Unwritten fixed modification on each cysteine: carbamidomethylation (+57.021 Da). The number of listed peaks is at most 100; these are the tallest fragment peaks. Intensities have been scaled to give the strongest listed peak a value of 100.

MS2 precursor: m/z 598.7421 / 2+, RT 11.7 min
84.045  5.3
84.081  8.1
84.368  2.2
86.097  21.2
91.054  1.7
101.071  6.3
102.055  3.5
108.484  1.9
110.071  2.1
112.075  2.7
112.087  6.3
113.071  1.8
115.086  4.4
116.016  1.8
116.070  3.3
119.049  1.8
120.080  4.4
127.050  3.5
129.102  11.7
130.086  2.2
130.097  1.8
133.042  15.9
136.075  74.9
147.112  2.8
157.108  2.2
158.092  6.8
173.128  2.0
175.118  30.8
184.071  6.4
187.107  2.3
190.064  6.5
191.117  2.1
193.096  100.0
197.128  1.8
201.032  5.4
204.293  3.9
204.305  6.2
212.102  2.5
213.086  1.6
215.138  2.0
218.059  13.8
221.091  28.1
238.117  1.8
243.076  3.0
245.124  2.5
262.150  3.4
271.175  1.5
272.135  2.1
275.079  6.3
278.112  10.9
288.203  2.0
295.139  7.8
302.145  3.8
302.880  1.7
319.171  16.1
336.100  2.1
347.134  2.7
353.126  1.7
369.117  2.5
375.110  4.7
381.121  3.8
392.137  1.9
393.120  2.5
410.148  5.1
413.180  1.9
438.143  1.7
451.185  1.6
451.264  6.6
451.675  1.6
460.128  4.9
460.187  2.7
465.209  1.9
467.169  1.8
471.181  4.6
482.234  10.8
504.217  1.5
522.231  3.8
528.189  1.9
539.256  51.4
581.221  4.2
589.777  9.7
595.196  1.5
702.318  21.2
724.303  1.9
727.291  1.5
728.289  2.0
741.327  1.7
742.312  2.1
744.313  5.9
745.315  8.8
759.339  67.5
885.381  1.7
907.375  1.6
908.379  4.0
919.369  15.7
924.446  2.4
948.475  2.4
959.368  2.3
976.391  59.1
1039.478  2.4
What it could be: {"GYGYGCGYGSR": 0.99}
Mass error: -1.7 ppm; Backbone bonds with an ion: 7 of 10; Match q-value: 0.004; Neutral mass: 1195.470 Da; Cleavage: one end was not made by the enzyme; Order not fixed by the main ion series: G1-Y2, Y4-C6
Identified fragments: 193.096 [a(2)] | 136.075 [immonium Y] | 976.391 [y(9)] | 539.256 [y(5)] | 175.118 [y(1)] | 221.091 [b(2)] | 319.171 [y(3)] | 133.042 [immonium C(cam)] | 919.369 [y(8)] | 218.059 [internal GC] | 278.112 [b(3)] | 482.234 [y(4)] | 158.092 [y(1)-NH3] | 190.064 [internal GC-CO] | 112.087 [immonium R-NH3] | 275.079 [internal GCG] | 522.231 [y(5)-NH3] | 381.121 [internal YGC] | 302.145 [y(3)-NH3] | 262.150 [y(2)] | 460.187 [y(8)++] | 245.124 [y(2)-NH3] | 959.368 [y(9)-NH3] | 157.108 [y(1)-H2O] | 465.209 [y(4)-NH3] | 438.143 [internal GYGC] | 451.185 [y(8)-H2O++] | 451.675 [y(8)-NH3++]

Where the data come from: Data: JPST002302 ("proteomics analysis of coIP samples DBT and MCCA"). Organism of origin: Mus musculus. The protein sample was treated with trypsin for digestion. Fragmentation by HCD; spectra measured on Q Exactive.